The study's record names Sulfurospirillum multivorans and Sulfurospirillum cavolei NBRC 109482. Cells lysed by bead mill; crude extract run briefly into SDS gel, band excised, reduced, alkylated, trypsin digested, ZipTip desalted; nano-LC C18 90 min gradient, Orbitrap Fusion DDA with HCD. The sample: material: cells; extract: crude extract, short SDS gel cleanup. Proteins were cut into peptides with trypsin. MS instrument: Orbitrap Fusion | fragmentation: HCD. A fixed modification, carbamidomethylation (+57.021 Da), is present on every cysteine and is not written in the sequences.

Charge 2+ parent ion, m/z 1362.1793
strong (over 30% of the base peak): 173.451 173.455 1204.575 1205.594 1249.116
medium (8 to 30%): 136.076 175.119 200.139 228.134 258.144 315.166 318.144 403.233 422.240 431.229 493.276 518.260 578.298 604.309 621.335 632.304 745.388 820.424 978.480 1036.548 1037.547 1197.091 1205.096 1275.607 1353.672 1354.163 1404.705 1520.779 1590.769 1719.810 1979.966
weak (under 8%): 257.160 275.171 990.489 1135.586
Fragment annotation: y(2) +QK (275.171); y(3) +F (422.240); y(4) +A (493.276); y(5) +Q (621.335); y(8) +NGW (978.480); y(10) +PE (1204.575); y(11) +A (1275.607); y(21)++ (1205.096); b(2) +NI (228.134); b(3) +S (315.166); b(6) +PGY (632.304); b(7) +I (745.388); y(2)-H2O (257.160); y(2)-NH3 (258.144); y(5)-NH3 (604.309); a(2) (200.139); precursor-NH3++ (1353.672); internal PGY (318.144); internal PGYI (431.229); internal PGYIF (578.298); imm(Y) (136.076)
Interpretation: NISPGYIFLEGEKAPENGWQAFQK (90%)
Chemical formula: C126H183N31O37
Monoisotopic mass: 2722.3391 Da
Explained intensity: 44%
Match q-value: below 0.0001
Measured neutral mass: 2722.344 Da